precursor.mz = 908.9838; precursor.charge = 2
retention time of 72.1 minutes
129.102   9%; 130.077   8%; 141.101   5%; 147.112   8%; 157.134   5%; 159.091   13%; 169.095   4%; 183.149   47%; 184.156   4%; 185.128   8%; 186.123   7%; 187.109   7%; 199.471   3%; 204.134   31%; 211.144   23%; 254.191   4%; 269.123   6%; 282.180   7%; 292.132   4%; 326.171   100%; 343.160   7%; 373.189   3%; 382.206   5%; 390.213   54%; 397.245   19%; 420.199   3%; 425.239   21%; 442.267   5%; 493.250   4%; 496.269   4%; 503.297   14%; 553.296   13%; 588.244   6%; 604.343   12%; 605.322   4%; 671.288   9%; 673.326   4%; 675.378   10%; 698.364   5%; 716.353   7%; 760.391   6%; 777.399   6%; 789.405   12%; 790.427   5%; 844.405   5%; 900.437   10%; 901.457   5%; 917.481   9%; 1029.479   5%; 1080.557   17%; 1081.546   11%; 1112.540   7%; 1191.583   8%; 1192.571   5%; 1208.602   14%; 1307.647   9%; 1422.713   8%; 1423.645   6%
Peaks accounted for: {"y1-H2O+": 129.102, "y1+": 147.112, "a2+": 157.134, "immonium W": 159.091, "b2+": 185.128, "y2-H2O+": 186.123, "y2-NH3+": 187.109, "y2+": 204.134, "b3+": 282.180, "int. PLD": 326.171, "int. DVQ": 343.160, "y3-NH3+": 373.189, "y3+": 390.213, "int. PLDV": 425.239, "y4+": 503.297, "int. PLDVQ": 553.296, "y5+": 604.343, "y6+": 675.378, "y8+": 917.481, "y10-NH3+": 1191.583, "y10+": 1208.602}
Rank 1: IAPLDVQYQNATIWGK
Estimated probability: 99%
Lower-ranked matches: none
Elemental formula: C84H129N21O24
Calculated monoisotopic mass: 1815.9519 Da
Error: +0.6 ppm
Share of listed intensity explained: 55%
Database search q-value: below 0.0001

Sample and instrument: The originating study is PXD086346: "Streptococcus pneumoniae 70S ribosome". The sample originates from Streptococcus pneumoniae TIGR4. Experimental condition: strain: TIGR4; material: purified 70S ribosome; genotype: wild type; extract: in-gel trypsin digest, three gel slices. Enzyme: trypsin. Mass spectrometer: Q Exactive HF.